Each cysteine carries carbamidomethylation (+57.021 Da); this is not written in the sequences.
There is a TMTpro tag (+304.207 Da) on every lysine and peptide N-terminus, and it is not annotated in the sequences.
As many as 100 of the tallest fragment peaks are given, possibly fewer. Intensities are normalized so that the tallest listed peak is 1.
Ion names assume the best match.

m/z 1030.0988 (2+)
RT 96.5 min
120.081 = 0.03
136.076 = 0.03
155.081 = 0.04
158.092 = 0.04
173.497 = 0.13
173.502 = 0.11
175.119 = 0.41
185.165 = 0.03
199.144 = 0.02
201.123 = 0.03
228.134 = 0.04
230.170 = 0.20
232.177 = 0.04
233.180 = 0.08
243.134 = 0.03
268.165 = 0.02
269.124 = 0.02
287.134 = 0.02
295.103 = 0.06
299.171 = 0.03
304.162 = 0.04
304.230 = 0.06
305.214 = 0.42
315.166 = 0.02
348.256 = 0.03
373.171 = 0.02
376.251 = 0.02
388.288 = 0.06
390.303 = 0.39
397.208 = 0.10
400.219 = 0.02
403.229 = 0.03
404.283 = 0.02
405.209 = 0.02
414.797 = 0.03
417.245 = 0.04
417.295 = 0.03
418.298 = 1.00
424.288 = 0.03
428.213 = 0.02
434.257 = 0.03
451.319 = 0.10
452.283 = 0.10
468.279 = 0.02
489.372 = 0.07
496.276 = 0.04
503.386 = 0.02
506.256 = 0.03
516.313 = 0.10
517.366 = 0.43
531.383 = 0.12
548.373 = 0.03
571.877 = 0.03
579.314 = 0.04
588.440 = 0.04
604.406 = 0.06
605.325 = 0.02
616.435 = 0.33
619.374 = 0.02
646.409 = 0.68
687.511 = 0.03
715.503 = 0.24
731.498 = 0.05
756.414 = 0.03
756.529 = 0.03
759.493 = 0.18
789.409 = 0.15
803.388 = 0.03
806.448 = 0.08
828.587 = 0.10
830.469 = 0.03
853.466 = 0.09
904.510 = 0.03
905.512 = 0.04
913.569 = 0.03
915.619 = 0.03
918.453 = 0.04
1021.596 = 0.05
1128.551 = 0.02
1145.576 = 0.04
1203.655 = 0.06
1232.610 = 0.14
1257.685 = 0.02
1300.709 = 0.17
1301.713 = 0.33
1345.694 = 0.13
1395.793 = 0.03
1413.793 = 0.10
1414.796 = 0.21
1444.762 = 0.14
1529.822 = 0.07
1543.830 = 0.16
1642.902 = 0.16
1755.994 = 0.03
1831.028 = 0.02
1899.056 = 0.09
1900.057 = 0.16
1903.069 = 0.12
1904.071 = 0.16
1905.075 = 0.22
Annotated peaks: 175.119 -> y1 +R, 304.162 -> y2 +E, 405.209 -> y3 +T, 506.256 -> y4 +T, 605.325 -> y5 +V, 904.510 -> y8 +VTV, 1203.655 -> y11 +GLE, 1300.709 -> y12 +P, 1413.793 -> y13 +I, 418.298 -> b1 +L, 531.383 -> b2 +L, 646.409 -> b3 +D, 759.493 -> b4 +I, 913.569 -> b6 +PG, 158.092 -> y1-NH3, 287.134 -> y2-NH3, 1395.793 -> y13-H2O, 390.303 -> a1, 503.386 -> a2, 731.498 -> a4, 1021.596 -> precursor-NH3++, 268.165 -> internal IPG, 397.208 -> internal PGLE, 496.276 -> internal PGLEV, 305.214 -> intact tag, 905.512 -> y8 13C
Hits: {"LLDIPGLEVTVVTTER": "99%"}
Modifications: only the fixed ones
Explained intensity: 41%
Backbone bonds with an ion: 12 of 15
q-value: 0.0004
Neutral mass: 2058.183 Da
Order not shown by the fragments: L7-E8, V9-V11

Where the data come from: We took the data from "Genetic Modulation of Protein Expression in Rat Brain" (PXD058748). Source organism: Rattus norvegicus. Sample details: material: whole brain. Digestion was done with trypsin. Spectra were acquired by HCD fragmentation; the instrument was Orbitrap Fusion.